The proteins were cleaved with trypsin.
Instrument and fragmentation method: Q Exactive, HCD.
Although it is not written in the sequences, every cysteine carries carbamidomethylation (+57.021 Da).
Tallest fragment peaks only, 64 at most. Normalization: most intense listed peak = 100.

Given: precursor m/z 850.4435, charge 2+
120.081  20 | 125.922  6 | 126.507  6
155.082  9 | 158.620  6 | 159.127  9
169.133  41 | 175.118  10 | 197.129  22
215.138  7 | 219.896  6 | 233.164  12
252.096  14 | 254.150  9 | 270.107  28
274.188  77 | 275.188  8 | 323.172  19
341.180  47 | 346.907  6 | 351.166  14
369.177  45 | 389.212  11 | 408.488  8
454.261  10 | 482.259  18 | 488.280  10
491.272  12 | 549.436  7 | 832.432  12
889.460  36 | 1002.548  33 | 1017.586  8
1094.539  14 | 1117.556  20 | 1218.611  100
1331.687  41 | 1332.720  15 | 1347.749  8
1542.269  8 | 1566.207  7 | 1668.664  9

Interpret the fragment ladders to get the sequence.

At charge 2+, a precursor m/z of 850.4435 gives a neutral mass of 1698.872 Da.

y series, C-terminal end first, starting from the mass of water plus a proton (19.018):
y1 175.118: +156.100 = R
y2 274.188: +99.070 = V
y3 389.212: +115.024 = D
y4 488.280: +99.068 = V
y? 832.432: +344.152 = a gap of unknown composition
y? 889.460: +57.028 = G
y? 1002.548: +113.088 = L/I
y? 1117.556: +115.008 = D
y? 1218.611: +101.055 = T
y? 1331.687: +113.076 = L/I
The last y ion falls 368.19 short of MH+, which corresponds to a gap of unknown composition

For the b series, read from the N-terminus and start from a proton (1.007):
b? 270.107: +269.100 = a gap of unknown composition
b? 369.177: +99.070 = V
b? 482.259: +113.082 = L/I

These singly charged ions give only part of the sequence: <gap 269.100>VLTDLG<gap 344.152>VDVR. Any L could be I.

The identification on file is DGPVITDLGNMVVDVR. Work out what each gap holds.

DGP weighs 269.101, for the gap of 269.100.
NMV weighs 344.152, for the gap of 344.152.
Peptide mass: 1698.861 Da (calculated).

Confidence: near certain
Peaks accounted for: {"155.082": "internal-GP", "169.133": "internal-PV-CO", "175.118": "y1", "197.129": "internal-PV", "215.138": "internal-IT", "252.096": "b3-H2O", "254.150": "internal-GPV", "270.107": "b3", "274.188": "y2", "341.180": "a4", "351.166": "b4-H2O", "369.177": "b4", "389.212": "y3", "454.261": "a5", "482.259": "b5", "488.280": "y4", "832.432": "y7", "889.460": "y8", "1002.548": "y9", "1117.556": "y10", "1218.611": "y11", "1331.687": "y12"}